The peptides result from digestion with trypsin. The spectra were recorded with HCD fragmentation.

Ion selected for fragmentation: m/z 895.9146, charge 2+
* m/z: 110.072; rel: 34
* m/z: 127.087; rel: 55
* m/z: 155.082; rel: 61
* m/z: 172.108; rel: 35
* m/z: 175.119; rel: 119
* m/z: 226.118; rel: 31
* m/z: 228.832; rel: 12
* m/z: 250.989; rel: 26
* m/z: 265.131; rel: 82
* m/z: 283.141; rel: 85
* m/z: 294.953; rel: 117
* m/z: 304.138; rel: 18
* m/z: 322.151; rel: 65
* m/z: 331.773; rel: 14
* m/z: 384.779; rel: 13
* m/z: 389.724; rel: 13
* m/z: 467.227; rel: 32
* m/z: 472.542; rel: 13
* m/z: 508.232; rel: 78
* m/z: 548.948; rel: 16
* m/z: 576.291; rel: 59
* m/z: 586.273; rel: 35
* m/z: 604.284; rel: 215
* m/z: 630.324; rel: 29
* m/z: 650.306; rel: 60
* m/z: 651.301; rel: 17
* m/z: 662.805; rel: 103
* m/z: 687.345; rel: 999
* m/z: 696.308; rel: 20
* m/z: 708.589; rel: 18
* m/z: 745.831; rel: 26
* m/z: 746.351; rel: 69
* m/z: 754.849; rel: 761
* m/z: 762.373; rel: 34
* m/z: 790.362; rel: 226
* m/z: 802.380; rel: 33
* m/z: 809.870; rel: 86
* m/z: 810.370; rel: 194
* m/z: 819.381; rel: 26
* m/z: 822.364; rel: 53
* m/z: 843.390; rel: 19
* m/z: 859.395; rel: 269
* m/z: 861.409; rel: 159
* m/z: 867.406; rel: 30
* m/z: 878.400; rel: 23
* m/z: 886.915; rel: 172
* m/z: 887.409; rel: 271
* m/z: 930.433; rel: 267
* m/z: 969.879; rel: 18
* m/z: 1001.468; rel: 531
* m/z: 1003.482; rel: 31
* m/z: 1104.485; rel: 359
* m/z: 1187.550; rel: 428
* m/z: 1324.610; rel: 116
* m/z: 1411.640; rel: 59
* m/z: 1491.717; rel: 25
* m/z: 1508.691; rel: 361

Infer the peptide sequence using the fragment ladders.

Converting the precursor at m/z 895.9146 (2+) to neutral mass gives 1789.815 Da.

y series read C-terminus first; origin at water plus a proton (19.018):
y1 175.119: +156.101 = R
y? 630.324: +455.205 = residues left unassigned
y? 687.345: +57.021 = G
y? 802.380: +115.035 = D
y? 859.395: +57.015 = G
y? 930.433: +71.038 = A
y? 1001.468: +71.035 = A
y? 1187.550: +186.082 = W
y? 1324.610: +137.060 = H
y? 1411.640: +87.030 = S
y? 1508.691: +97.051 = P
The gap from the last y ion to the whole peptide (MH+) is 282.13, which corresponds to residues left unassigned

b series, read from the N-terminus, beginning at a proton (1.007):
b2 155.082: +154.075 = a gap that fits G + P (order open)
b3 283.141: +128.059 = Q
b5 467.227: +184.086 = a gap that fits P + S (order open)
b6 604.284: +137.057 = H
b7 790.362: +186.078 = W
b8 861.409: +71.047 = A
b? 1104.485: +243.076 = a gap that fits D + Q, or E + N (order open)

That gives (154.075 Da)QPSHWAAGDG(455.205 Da)R; these steps do not settle the rest.

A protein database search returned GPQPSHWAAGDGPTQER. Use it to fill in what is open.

154.075 = GP (calculated 154.074)
455.205 = PTQE (calculated 455.202)
Peptide mass: 1789.813 Da (calculated).

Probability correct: 99%
Assignments:
| m/z | ion |
|---|---|
| 110.072 | Imm-H |
| 127.087 | a2 |
| 155.082 | b2 |
| 175.119 | y1 |
| 226.118 | internal PQ |
| 265.131 | b3-H2O |
| 283.141 | b3 |
| 322.151 | internal PSH |
| 467.227 | b5 |
| 508.232 | internal PSHW |
| 576.291 | a6 |
| 586.273 | b6-H2O |
| 604.284 | b6 |
| 630.324 | y5 |
| 650.306 | internal PSHWAA |
| 662.805 | y12^2 |
| 687.345 | y6 |
| 754.849 | y14^2 |
| 762.373 | a7 |
| 790.362 | b7 |
| 802.380 | y7 |
| 809.870 | y15-H2O^2 |
| 810.370 | y15-NH3^2 |
| 843.390 | b8-H2O |
| 859.395 | y8 |
| 861.409 | b8 |
| 867.406 | y16^2 |
| 886.915 | prec-H2O^2 |
| 887.409 | prec-NH3^2 |
| 930.433 | y9 |
| 1001.468 | y10 |
| 1104.485 | b11 |
| 1187.550 | y11 |
| 1324.610 | y12 |
| 1411.640 | y13 |
| 1508.691 | y14 |